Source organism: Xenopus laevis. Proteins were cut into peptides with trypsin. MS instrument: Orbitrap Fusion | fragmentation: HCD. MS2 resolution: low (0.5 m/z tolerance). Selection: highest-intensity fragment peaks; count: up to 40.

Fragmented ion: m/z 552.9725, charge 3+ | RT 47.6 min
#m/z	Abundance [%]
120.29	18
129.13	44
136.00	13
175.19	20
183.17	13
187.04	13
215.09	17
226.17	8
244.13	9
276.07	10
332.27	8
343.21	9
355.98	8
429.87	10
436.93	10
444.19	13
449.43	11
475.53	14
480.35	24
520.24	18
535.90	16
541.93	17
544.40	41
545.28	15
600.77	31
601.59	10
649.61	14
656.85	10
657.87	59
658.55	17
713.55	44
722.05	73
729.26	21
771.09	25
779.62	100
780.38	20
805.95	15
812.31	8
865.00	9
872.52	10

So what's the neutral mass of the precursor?
1655.896 Da, the result of (m/z minus 1.00728) times 3.

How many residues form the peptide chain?
Residues: 14.

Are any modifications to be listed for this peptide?
No, none.

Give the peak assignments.
175.19: y1 +R
429.87: y7^2
480.35: y8^2 +T
544.40: y9^2 +Q
600.77: y10^2 +L
657.87: y11^2 +N
722.05: y12^2 +Q
779.62: y13^2 +D
520.24: y13^3
215.09: b2 +VD
343.21: b3 +Q
187.04: a2

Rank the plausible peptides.
VDQNLQTALELTRR - 0.99

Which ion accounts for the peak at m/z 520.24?
mz=520.24; ion=y13^3; description=the last 13 residues (DQNLQTALELTRR), charge 3+

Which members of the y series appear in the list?
y1, y7, y8, y9, y10, y11, y12 and y13.

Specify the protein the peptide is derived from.
Importin 7 L homeolog (ipo7.L, O42480), residues 490 to 503 (other genes whose proteins hold it: 2).

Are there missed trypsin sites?
No cut occurred after R13, so the count is 1.